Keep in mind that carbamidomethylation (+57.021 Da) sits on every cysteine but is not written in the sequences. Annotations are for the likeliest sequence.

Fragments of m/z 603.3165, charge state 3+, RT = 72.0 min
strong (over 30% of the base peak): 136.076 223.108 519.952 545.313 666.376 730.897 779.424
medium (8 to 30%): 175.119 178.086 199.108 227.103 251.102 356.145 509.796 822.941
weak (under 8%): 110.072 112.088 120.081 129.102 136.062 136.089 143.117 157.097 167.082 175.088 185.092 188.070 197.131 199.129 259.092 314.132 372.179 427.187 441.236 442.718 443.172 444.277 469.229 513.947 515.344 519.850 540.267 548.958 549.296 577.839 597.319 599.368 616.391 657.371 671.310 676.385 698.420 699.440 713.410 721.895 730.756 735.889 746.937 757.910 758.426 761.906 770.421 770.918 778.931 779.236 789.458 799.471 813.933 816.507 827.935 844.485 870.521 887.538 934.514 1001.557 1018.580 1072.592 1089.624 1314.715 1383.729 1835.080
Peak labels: 112.088: Imm-R-NH3 | 136.076: Imm-Y | 157.097: internal SP-CO | 167.082: internal SP-H2O | 175.119: y1 | 185.092: internal SP | 199.108: internal PE-CO | 223.108: a2 | 227.103: internal PE | 251.102: b2 | 259.092: internal EE | 356.145: internal PEE | 372.179: internal EEI | 444.277: y8++ | 469.229: internal PEEI | 509.796: y9++ | 515.344: y4 | 519.952: y14+++ | 540.267: internal PEEIA | 545.313: y10++ | 597.319: precursor-H2O+++ | 599.368: y5-NH3 | 616.391: y5 | 657.371: y12-H2O++ | 666.376: y12++ | 671.310: internal PEEIAM | 721.895: y13-H2O++ | 730.897: y13++ | 770.421: y14-H2O++ | 770.918: y14-NH3++ | 779.424: y14++ | 799.471: y7-NH3 | 813.933: y15-H2O++ | 816.507: y7 | 822.941: y15++ | 870.521: y8-NH3 | 887.538: y8 | 1001.557: y9-NH3 | 1018.580: y9 | 1072.592: y10-NH3 | 1089.624: y10 | 1314.715: y12-NH3
Possible identities:
* YSPEEIAMATVTALRR (confidence 99%)
PTMs: none; Mass error: -1.2 ppm; Share of listed intensity explained: 88%; Bond coverage: 11 of 15; Protein's organism: Mus musculus; Residues the ladder does not order: E5-I6, T10-V11, A13-R15

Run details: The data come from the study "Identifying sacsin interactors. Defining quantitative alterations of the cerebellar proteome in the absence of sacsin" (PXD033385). The study covers Homo sapiens and Mus musculus. Sample conditions: strain: C57BL/6; material: cerebellum; genotype: Sacs knockout; extract: whole tissue lysate (8 M urea); method: Orbitrap Exploris 480. Proteins were cut into peptides with trypsin. Precursor fragmentation: HCD.